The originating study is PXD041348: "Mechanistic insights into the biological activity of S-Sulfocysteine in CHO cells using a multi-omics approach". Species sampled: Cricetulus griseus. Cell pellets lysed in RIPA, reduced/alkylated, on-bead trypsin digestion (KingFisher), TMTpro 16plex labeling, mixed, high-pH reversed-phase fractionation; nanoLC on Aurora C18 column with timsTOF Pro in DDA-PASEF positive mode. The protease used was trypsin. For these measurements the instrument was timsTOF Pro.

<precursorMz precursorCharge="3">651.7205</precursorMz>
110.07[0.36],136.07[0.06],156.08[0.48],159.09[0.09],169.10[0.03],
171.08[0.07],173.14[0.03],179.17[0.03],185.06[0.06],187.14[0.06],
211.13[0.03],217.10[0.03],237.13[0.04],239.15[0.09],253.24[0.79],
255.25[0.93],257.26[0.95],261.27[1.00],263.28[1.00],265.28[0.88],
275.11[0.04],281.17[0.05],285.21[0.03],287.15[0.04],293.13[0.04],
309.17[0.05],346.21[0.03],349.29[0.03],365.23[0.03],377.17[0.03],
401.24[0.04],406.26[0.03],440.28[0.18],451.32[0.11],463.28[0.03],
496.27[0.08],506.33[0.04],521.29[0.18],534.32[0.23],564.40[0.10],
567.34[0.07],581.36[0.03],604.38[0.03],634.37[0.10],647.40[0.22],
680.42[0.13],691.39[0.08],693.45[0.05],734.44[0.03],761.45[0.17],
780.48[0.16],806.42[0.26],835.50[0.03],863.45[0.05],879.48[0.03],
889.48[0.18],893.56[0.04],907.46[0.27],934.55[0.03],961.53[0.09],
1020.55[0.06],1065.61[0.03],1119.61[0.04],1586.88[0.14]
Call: (tmtpro)-ASALNEAVLSELK(tmtpro)
Match probability: 90%
Chemical formula: C74[13C]14H151N17[15N]4O27
Theoretical neutral mass: 1952.1439 Da
Mass error: -2.2 ppm
Explained intensity: 12%
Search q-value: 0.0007
Measured neutral mass: 1952.140 Da
Peak annotations: 534.32 b3 | 647.40 b4 | 761.45 b5 | 780.48 y4 | 451.32 y1 | 564.40 y2 | 961.53 b7 | 693.45 y3 | 893.56 y5 | 506.33 a3 | 463.28 b2